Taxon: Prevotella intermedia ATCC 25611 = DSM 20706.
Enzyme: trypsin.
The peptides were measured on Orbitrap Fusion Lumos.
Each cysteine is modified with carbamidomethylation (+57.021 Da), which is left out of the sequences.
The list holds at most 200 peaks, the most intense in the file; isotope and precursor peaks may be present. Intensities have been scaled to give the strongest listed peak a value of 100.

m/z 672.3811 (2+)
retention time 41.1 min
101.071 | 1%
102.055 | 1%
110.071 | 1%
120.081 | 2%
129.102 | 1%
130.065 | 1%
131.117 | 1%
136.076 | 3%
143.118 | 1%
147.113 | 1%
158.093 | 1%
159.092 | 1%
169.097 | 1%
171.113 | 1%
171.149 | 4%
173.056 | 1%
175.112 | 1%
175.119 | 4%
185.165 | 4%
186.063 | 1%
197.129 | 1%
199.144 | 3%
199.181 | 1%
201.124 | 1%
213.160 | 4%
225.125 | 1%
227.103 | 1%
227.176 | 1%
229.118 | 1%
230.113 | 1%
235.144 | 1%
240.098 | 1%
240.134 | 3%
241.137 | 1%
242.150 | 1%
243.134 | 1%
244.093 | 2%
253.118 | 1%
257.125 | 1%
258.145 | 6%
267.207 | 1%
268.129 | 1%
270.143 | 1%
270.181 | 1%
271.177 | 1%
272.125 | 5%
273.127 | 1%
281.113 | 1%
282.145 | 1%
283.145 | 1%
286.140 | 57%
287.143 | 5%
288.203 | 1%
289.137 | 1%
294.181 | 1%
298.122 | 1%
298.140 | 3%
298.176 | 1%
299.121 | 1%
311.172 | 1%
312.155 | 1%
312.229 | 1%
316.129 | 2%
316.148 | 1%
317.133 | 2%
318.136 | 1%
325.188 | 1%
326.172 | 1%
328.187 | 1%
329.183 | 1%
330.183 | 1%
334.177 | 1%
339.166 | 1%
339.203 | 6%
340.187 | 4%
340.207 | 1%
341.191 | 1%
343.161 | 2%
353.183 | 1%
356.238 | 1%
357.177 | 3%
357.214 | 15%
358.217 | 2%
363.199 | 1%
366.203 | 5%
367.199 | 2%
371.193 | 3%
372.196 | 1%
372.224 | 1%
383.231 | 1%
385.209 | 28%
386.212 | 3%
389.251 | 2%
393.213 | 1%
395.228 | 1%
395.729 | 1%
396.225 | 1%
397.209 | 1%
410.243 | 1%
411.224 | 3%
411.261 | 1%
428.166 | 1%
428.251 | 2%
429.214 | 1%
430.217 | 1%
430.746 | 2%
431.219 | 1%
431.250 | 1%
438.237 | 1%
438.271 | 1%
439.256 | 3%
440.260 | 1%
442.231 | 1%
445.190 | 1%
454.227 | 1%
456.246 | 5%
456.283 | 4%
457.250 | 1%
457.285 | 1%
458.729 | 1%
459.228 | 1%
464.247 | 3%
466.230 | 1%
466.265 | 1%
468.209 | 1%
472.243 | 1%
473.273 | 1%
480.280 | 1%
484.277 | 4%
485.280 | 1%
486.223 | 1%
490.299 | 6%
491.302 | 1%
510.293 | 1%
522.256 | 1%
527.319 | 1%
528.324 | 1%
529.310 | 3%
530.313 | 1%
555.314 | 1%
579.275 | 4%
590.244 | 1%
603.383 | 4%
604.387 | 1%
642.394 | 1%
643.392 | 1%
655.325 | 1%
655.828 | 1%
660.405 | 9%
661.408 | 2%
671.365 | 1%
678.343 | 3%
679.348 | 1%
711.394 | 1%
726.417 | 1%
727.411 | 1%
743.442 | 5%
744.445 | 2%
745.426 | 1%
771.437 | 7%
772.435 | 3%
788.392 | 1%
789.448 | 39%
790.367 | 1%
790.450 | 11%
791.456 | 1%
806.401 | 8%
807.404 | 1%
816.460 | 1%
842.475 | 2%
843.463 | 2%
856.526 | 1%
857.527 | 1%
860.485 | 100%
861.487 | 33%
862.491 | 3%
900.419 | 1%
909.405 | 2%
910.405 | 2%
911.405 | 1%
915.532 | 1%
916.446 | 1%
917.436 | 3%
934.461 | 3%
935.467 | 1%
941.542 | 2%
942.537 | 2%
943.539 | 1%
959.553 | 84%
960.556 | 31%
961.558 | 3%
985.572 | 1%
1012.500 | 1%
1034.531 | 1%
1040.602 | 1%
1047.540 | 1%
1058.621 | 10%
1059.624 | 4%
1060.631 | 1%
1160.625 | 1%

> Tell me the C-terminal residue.
Arginine, symbol R.

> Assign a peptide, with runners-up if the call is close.
GDLVVAEGITTLR [secure]

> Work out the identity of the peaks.
102.06 -> immonium E, 143.12 -> int(VA-CO), 158.09 -> y1-NH3, 171.11 -> int(VA), 171.15 -> int(VV-CO), 173.06 -> b2, 175.12 -> y1, 185.17 -> int(LV-CO), 199.14 -> int(VV), 201.12 -> int(DL-CO), 213.16 -> int(LV), 229.12 -> int(DL), 258.15 -> a3, 268.13 -> b3-H2O, 270.18 -> int(VVA), 271.18 -> y2-NH3, 286.14 -> b3, 287.14 -> b3 13C, 288.20 -> y2, 312.23 -> int(LVV), 328.19 -> int(DLV), 357.21 -> a4, 358.22 -> a4 13C, 367.20 -> b4-H2O, 371.19 -> int(AEGI), 372.20 -> int(AEGI) 13C, 372.22 -> y3-NH3, 385.21 -> b4, 386.21 -> b4 13C, 389.25 -> y3, 395.23 -> y7^2, 395.73 -> y7^2 13C, 430.75 -> y8^2, 431.25 -> y8^2 13C, 456.28 -> a5, 457.29 -> a5 13C, 466.27 -> b5-H2O, 473.27 -> y4-NH3, 480.28 -> y9^2, 484.28 -> b5, 485.28 -> b5 13C, 490.30 -> y4, 491.30 -> y4 13C, 527.32 -> a6, 528.32 -> a6 13C, 555.31 -> b6, 603.38 -> y5, 604.39 -> y5 13C, 642.39 -> y6-H2O, 660.41 -> y6, 661.41 -> y6 13C, 771.44 -> y7-H2O, 772.44 -> y7-H2O 13C, 789.45 -> y7, 790.45 -> y7 13C, 791.46 -> y7 13C2, 842.48 -> y8-H2O, 843.46 -> y8-NH3, 860.49 -> y8, 861.49 -> y8 13C, 862.49 -> y8 13C2, 941.54 -> y9-H2O, 959.55 -> y9, 960.56 -> y9 13C, 961.56 -> y9 13C2, 1040.60 -> y10-H2O, 1058.62 -> y10, 1059.62 -> y10 13C, 1060.63 -> y10 13C2
Likely interfering peptide: ELNEITLPTVGR (2+, m/z 671.37): 243.13 -> b2, 357.18 -> b3, 486.22 -> b4, 529.31 -> y5, 743.44 -> y7, 856.53 -> y8, 985.57 -> y9